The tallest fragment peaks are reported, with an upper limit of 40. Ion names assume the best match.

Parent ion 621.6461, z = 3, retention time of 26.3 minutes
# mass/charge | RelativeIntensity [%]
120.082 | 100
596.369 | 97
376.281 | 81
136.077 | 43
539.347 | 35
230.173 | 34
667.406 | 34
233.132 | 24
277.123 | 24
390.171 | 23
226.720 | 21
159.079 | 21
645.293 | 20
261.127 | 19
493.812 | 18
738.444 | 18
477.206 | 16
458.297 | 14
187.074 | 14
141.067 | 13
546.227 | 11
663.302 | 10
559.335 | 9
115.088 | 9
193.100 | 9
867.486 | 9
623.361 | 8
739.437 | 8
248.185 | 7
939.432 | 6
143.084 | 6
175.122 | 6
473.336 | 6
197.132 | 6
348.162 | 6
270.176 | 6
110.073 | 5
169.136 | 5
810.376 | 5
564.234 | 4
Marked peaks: 376.28 y1, 539.35 y2, 270.18 y2++, 596.37 y3, 667.41 y4, 738.44 y5, 867.49 y6, 187.07 b2, 159.08 a2, 115.09 int(AA-CO), 143.08 int(AA), 233.13 int(PY-CO), 261.13 int(PY), 277.12 int(FE), 348.16 int(FEA), 390.17 int(EPY), 477.21 int(PYES), 564.23 int(PYESS), 663.30 int(PYESSV), 120.08 imm F, 136.08 imm Y, 230.17 cleaved tag, 739.44 y5 M+1
First choice: GEPYESSVFEAAGYK[TMT6plex]
Certainty: very strong, 99%
Competing matches: none close
Modified residues: a TMT 6/10/11-plex tag on K15
Formula: C82[13C]4H124N17[15N]O28
Observed mass: 1861.916 Da
Order not shown by the fragments: G1-E2, P3-F9

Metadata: The sample material stems from Arabidopsis thaliana. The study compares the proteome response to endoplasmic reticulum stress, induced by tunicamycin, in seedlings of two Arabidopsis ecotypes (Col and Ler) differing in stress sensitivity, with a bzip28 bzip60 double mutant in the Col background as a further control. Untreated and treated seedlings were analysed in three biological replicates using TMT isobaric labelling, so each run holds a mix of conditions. Sample details: material: whole seedlings. Digestion enzyme: trypsin. Instrument: Q Exactive (fragmentation by HCD).